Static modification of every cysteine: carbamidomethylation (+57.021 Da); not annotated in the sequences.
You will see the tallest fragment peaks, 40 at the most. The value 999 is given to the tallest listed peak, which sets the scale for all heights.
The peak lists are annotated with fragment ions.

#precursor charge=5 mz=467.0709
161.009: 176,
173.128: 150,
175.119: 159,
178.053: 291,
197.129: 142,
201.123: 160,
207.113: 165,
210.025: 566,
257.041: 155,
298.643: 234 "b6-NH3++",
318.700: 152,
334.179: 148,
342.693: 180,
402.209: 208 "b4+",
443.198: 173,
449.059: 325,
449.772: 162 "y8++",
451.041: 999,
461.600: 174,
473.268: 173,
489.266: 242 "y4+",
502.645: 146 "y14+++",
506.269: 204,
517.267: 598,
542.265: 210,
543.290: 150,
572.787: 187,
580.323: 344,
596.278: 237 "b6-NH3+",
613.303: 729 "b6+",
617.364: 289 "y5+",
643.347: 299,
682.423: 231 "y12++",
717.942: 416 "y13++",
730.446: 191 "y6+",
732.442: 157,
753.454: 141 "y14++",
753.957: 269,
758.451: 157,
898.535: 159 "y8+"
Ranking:
1. STRGPNVNAAVRPLPALKENVK, probability 90%
Mods: none; Calculated mass: 2330.3183 Da; Observed mass: 2330.318 Da

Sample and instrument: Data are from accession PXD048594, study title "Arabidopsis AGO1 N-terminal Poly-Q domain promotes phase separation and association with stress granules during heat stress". The biological material was derived from Arabidopsis thaliana. Experimental condition: material: seedlings, GFP immunoprecipitate. The proteins were cleaved with trypsin. Run on Q Exactive Plus.